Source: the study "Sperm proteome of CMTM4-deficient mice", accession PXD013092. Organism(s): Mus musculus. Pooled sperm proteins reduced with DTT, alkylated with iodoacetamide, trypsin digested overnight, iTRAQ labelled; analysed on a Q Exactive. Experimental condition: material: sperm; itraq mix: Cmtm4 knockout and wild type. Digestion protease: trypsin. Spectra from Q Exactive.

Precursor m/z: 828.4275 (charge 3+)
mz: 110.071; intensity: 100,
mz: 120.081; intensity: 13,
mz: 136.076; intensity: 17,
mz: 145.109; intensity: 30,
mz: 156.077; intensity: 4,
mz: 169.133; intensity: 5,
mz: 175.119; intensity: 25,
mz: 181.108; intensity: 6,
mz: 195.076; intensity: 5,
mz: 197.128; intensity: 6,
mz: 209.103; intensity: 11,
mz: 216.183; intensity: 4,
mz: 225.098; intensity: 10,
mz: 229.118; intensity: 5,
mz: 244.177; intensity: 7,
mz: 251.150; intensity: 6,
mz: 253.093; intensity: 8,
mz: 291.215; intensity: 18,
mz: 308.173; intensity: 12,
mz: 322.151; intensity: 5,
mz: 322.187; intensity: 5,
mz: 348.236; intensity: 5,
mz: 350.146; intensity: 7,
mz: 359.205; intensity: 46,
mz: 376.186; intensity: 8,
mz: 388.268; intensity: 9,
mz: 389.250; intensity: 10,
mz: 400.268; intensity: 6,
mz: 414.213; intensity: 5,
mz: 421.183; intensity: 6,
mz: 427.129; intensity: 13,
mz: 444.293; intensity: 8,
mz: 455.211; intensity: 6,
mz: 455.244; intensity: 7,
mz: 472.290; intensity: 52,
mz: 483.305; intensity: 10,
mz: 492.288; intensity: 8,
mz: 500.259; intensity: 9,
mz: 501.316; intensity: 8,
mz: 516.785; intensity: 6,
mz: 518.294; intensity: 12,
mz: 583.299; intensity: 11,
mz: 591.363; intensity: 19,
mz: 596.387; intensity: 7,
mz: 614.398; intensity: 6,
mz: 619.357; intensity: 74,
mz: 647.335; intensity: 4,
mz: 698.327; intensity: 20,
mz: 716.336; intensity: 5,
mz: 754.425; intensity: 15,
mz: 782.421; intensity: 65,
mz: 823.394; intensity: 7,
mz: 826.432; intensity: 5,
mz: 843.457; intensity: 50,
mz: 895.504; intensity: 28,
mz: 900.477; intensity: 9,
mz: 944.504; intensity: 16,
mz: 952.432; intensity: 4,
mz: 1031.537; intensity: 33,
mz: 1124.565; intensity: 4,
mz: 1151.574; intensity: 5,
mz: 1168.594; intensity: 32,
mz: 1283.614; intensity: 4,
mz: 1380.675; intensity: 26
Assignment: [iTRAQ4plex]-VDLFYLHAPDHSTPVEETLR
How sure: 99%
Molecular formula: C110[13C]3H171N28[15N]O34 | Precursor mass error: -0.3 ppm | Share of listed intensity explained: 81% | Bonds covered: 17 of 19 | Protein: Aflatoxin B1 aldehyde reductase member 2 (Akr7a2, Q8CG76) | Residues: 143-162 | Taxon: Mus musculus | Observed mass: 2482.261 Da | Stretches of unproven order: P14-V15, T18-L19
Peak annotations:
mz: 110.071; intensity: 100; ann: imm. H,
mz: 120.081; intensity: 13; ann: imm. F,
mz: 136.076; intensity: 17; ann: imm. Y,
mz: 145.109; intensity: 30; ann: cleaved tag,
mz: 156.077; intensity: 4; ann: ?,
mz: 169.133; intensity: 5; ann: int. PV-28,
mz: 175.119; intensity: 25; ann: y1,
mz: 181.108; intensity: 6; ann: int. HA-28,
mz: 195.076; intensity: 5; ann: ?,
mz: 197.128; intensity: 6; ann: int. PV,
mz: 209.103; intensity: 11; ann: int. HA,
mz: 216.183; intensity: 4; ann: a1,
mz: 225.098; intensity: 10; ann: int. HS,
mz: 229.118; intensity: 5; ann: int. DL,
mz: 244.177; intensity: 7; ann: b1,
mz: 251.150; intensity: 6; ann: int. LH,
mz: 253.093; intensity: 8; ann: int. DH,
mz: 291.215; intensity: 18; ann: ?,
mz: 308.173; intensity: 12; ann: ?,
mz: 322.151; intensity: 5; ann: ?,
mz: 322.187; intensity: 5; ann: int. LHA,
mz: 348.236; intensity: 5; ann: ?,
mz: 350.146; intensity: 7; ann: int. PDH,
mz: 359.205; intensity: 46; ann: b2,
mz: 376.186; intensity: 8; ann: int. DLF,
mz: 388.268; intensity: 9; ann: ?,
mz: 389.250; intensity: 10; ann: y3,
mz: 400.268; intensity: 6; ann: ?,
mz: 414.213; intensity: 5; ann: int. YLH,
mz: 421.183; intensity: 6; ann: int. HAPD,
mz: 427.129; intensity: 13; ann: ?,
mz: 444.293; intensity: 8; ann: a3,
mz: 455.211; intensity: 6; ann: int. PVEE,
mz: 455.244; intensity: 7; ann: ?,
mz: 472.290; intensity: 52; ann: b3,
mz: 483.305; intensity: 10; ann: ?,
mz: 492.288; intensity: 8; ann: ?,
mz: 500.259; intensity: 9; ann: ?,
mz: 501.316; intensity: 8; ann: ?,
mz: 516.785; intensity: 6; ann: b7(2+),
mz: 518.294; intensity: 12; ann: y4,
mz: 583.299; intensity: 11; ann: ?,
mz: 591.363; intensity: 19; ann: a4,
mz: 596.387; intensity: 7; ann: ?,
mz: 614.398; intensity: 6; ann: ?,
mz: 619.357; intensity: 74; ann: b4,
mz: 647.335; intensity: 4; ann: y5,
mz: 698.327; intensity: 20; ann: ?,
mz: 716.336; intensity: 5; ann: ?,
mz: 754.425; intensity: 15; ann: a5,
mz: 782.421; intensity: 65; ann: b5,
mz: 823.394; intensity: 7; ann: ?,
mz: 826.432; intensity: 5; ann: y7-17,
mz: 843.457; intensity: 50; ann: y7,
mz: 895.504; intensity: 28; ann: b6,
mz: 900.477; intensity: 9; ann: ?,
mz: 944.504; intensity: 16; ann: y8,
mz: 952.432; intensity: 4; ann: ?,
mz: 1031.537; intensity: 33; ann: y9,
mz: 1124.565; intensity: 4; ann: ?,
mz: 1151.574; intensity: 5; ann: y10-17,
mz: 1168.594; intensity: 32; ann: y10,
mz: 1283.614; intensity: 4; ann: y11,
mz: 1380.675; intensity: 26; ann: y12